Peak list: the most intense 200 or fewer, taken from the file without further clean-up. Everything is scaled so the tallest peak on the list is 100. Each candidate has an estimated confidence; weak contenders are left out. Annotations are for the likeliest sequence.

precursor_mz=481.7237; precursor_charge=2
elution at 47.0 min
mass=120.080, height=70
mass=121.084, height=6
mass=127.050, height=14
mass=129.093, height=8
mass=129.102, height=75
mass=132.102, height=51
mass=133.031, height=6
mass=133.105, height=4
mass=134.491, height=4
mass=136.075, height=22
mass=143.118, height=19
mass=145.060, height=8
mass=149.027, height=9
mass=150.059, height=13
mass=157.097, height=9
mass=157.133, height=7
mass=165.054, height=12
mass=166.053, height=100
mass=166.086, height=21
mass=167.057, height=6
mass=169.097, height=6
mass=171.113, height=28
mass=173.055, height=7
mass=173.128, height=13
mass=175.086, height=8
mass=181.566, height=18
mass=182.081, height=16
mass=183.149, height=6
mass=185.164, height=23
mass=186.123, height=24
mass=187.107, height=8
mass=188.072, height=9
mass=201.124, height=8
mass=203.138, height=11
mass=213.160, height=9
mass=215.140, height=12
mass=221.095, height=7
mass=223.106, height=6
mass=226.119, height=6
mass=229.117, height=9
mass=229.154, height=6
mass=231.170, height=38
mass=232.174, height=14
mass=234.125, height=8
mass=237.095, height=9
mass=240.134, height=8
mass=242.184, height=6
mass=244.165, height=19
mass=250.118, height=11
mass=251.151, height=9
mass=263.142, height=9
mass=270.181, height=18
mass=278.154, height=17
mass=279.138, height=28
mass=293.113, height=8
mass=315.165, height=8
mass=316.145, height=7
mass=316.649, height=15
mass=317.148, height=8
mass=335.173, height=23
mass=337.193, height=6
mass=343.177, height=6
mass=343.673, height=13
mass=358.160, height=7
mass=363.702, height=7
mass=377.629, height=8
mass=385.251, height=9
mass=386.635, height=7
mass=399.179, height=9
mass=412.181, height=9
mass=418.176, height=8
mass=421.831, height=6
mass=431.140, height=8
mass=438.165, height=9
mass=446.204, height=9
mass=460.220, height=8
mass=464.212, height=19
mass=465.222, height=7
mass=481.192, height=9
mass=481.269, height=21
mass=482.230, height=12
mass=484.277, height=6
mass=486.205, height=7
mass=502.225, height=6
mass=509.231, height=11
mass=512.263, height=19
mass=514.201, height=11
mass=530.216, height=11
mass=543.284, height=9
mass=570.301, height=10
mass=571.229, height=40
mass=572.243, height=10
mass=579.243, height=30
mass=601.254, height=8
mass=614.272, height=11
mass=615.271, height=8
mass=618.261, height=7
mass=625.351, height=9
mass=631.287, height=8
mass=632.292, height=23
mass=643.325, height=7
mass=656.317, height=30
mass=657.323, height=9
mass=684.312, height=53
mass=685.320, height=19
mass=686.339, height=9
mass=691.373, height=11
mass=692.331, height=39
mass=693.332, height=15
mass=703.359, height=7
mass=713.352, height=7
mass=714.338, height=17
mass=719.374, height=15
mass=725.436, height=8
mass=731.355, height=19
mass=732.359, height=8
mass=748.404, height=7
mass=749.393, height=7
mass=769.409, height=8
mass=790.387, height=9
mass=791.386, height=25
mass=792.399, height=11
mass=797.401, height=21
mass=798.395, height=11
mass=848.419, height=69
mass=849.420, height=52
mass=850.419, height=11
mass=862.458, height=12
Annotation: 166.053 = y1; 120.080 = Imm-F; 684.312 = b7; 571.229 = b6; 656.317 = a7; 279.138 = y2; 797.401 = b8; 685.320 = b7 iso1; 215.140 = y2-CH4SO; 514.201 = b5; 399.179 = FGHG internal; 790.387 = y7; 657.323 = a7 iso1; 145.060 = a2; 643.325 = y6; 173.055 = b2; 121.084 = Imm-F iso1; 167.057 = y1 iso1
Likeliest peptide: GDFGHGILM(ox) - secure, 99%
Error: +0.1 ppm; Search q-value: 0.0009; Taxon: Homo sapiens

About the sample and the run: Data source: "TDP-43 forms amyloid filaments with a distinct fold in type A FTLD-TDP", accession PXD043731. The biological material was derived from Homo sapiens. Proteolysis: chymotrypsin. How were the spectra acquired? On Orbitrap Eclipse, using HCD.